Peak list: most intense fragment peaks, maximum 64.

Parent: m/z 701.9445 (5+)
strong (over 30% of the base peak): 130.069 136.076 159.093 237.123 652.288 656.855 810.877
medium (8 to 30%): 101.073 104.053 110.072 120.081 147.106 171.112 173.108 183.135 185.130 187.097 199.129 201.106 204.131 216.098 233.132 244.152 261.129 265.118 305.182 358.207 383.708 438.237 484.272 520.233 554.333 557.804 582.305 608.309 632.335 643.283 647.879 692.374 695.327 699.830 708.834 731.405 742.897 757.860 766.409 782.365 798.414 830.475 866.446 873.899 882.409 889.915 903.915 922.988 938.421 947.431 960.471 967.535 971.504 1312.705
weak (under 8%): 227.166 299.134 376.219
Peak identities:
204.131 y2
305.182 y3
376.219 y4
632.335 y6
731.405 y7
830.475 y8
967.535 y9
484.272 y9^2
557.804 y10^2
1312.705 y12
656.855 y12^2
438.237 y12^3
692.374 y13^2
742.897 y14^2
265.118 b2
652.288 b11^2
708.834 b12^2
782.365 b13^2
810.877 b14^2
903.915 b15^2
947.431 b16^2
358.207 y4-H2O
798.414 y15-NH3^2
643.283 b11-H2O^2
699.830 b12-H2O^2
938.421 b16-H2O^2
237.123 a2
171.112 int. LG
216.098 int. NT
582.305 int. PTFHV
110.072 immonium H
120.081 immonium F
136.076 immonium Y
159.093 immonium W
Best candidate: TYLGEHYNTHSLFGWSQTAPTFHVVQQATGK [99%]
Mods: none
Elemental formula: C160H229N43O47
Theoretical neutral mass: 3504.6851 Da
Error: +0.3 ppm
Bonds covered: 18 of 30
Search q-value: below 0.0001
Protein: Uncharacterized protein (SIIL, A0A8V0Y3X9)
Protein positions: 384-414
Taxon: Gallus gallus
Measured neutral mass: 3504.686 Da
Residues whose order the peaks leave open: T1-Y2, L3-S11, P20-T21, G30-K31

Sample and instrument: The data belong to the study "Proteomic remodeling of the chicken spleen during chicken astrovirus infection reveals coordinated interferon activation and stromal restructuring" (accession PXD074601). The sample is from Gallus gallus. Spleen homogenized in SDS buffer, FASP digestion with trypsin/LysC after TCEP reduction and MMTS alkylation; nanoAcquity UPLC RP-18 160 min gradient, Q Exactive, data-dependent top-12 MS/MS, label-free quantification. Conditions of this sample: strain: specific-pathogen-free White Leghorn; material: spleen; time: 4 days post-infection. Peptides were produced with trypsin as the protease. Analysis was carried out on Q Exactive.